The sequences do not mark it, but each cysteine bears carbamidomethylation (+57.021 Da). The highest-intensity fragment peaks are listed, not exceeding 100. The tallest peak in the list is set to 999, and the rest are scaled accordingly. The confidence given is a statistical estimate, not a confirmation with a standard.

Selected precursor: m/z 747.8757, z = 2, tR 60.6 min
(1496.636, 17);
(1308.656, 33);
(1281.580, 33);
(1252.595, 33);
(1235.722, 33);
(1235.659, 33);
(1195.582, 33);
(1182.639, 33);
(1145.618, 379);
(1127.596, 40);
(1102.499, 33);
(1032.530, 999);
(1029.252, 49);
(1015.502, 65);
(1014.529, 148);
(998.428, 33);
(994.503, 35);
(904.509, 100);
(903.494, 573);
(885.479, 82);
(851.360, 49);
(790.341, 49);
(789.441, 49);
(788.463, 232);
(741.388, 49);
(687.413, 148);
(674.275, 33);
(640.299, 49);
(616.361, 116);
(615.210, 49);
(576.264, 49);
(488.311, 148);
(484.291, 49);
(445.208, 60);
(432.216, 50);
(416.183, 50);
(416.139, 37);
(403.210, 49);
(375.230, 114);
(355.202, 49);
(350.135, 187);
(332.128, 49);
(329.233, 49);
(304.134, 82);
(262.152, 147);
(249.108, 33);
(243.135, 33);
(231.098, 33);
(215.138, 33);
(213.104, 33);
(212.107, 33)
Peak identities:
| m/z | ion |
|---|---|
| 262.152 | y2 |
| 375.230 | y3 |
| 488.311 | y4 |
| 687.413 | y6 |
| 788.463 | y7 |
| 903.494 | y8 |
| 1032.530 | y9 |
| 1145.618 | y10 |
| 1308.656 | y11 |
| 350.135 | b3 |
| 885.479 | y8-H2O |
| 1014.529 | y9-H2O |
| 1015.502 | y9-NH3 |
| 1127.596 | y10-H2O |
| 332.128 | b3-H2O |
| 445.208 | b4-H2O |
| 790.341 | b7-H2O |
| 1102.499 | b10-H2O |
| 215.138 | internal LE-CO |
| 243.135 | internal LE |
Top candidate: EGYLEDTAQLISR (near certain, 99%)
Molecular formula: C64H103N17O24; Theoretical neutral mass: 1493.7362 Da; Mass error: +0.4 ppm; Bonds covered: 9 of 12; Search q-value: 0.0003; Precursor neutral mass: 1493.737 Da; Order not fixed by the main ion series: E1-G2, A8-Q9, S12-R13

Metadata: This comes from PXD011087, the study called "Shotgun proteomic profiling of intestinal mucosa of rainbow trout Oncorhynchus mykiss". The biological source of the sample is Oncorhynchus mykiss. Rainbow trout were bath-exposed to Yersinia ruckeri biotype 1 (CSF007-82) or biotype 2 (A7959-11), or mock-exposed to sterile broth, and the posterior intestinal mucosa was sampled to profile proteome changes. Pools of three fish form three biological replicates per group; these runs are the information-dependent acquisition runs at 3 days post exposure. Sample conditions: material: posterior intestinal mucosa; treatment: Yersinia ruckeri biotype 2 (A7959-11) bath exposure; time: 3 days post exposure; extract: FASP tryptic digest. Proteins were subjected to digestion with trypsin. Mass spectrometer used: TripleTOF 5600.